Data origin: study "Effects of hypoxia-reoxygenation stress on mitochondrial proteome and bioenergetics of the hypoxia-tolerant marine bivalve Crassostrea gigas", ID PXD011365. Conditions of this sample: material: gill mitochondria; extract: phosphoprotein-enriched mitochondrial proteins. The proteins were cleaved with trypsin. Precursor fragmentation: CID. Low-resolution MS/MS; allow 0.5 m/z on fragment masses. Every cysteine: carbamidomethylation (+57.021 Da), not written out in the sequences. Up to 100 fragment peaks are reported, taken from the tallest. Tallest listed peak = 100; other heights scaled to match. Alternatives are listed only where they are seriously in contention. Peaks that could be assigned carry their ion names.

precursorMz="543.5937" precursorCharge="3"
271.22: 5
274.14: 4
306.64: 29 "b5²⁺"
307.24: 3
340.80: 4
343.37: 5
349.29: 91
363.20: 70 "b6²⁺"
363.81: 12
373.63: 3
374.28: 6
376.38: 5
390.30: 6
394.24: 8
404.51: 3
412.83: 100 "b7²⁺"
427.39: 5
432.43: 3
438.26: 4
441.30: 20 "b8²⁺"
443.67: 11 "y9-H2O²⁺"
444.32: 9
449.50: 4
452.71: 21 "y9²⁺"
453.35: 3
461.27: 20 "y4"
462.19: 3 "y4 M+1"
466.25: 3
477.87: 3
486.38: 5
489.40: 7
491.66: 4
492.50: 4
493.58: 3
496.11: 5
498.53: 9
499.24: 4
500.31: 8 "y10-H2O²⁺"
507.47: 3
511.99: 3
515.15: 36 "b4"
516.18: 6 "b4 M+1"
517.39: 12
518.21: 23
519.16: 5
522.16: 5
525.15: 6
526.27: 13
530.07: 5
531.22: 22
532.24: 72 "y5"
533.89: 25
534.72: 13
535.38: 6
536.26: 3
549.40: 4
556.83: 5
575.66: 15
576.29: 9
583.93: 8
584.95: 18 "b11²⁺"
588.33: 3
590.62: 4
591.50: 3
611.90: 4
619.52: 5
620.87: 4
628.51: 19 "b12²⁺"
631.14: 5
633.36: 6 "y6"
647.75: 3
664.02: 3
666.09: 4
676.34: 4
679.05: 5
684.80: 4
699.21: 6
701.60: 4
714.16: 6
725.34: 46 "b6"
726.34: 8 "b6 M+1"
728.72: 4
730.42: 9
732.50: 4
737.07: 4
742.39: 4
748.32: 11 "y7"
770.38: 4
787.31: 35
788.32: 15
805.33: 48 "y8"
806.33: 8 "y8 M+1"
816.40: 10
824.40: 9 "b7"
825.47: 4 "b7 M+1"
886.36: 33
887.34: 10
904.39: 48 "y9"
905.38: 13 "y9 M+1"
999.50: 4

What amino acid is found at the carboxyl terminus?
It is histidine (H).

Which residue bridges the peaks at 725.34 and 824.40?
The interval measures 99.06 and matches valine (V), residue mass 99.07.

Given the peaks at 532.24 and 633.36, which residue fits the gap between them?
The observed gap, 101.12, agrees with the residue mass of threonine (T), 101.05.

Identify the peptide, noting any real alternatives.
RDENPIVGDTASFAH [confident]

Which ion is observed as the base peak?
m/z 412.83 = b7²⁺; the first 7 residues (RDENPIV), charge 2+.